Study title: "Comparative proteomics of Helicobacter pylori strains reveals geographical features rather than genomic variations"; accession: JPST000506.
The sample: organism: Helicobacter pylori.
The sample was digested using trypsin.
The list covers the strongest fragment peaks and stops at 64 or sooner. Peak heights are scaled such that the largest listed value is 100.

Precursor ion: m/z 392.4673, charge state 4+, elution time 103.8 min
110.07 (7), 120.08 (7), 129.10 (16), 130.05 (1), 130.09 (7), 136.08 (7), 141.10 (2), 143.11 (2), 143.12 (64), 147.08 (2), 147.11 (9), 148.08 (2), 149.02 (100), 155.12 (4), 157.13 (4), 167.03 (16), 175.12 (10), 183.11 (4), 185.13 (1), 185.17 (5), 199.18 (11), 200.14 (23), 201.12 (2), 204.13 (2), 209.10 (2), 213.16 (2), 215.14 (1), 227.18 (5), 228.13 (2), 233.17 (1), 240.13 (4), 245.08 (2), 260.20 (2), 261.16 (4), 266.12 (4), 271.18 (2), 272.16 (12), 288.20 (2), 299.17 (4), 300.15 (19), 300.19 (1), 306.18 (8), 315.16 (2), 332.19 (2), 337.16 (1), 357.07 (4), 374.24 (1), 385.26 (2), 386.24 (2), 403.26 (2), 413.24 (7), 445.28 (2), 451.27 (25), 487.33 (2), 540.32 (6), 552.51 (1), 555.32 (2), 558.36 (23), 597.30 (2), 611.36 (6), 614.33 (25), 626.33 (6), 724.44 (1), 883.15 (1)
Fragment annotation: 147.11 y1, 403.26 y3, 540.32 y4, 611.36 y5, 306.18 y5++, 724.44 y6, 300.15 b2, 413.24 b3, 129.10 y1-H2O, 130.09 y1-NH3, 385.26 y3-H2O, 386.24 y3-NH3, 143.12 a1, 272.16 a2, 337.16 internal-AHQ, 110.07 imm(H)
Suggested sequence: (+57.02)-IELSDEVLAHQKK 65%; alternatively IE(+57.02)LSDEVLAHQKK 5%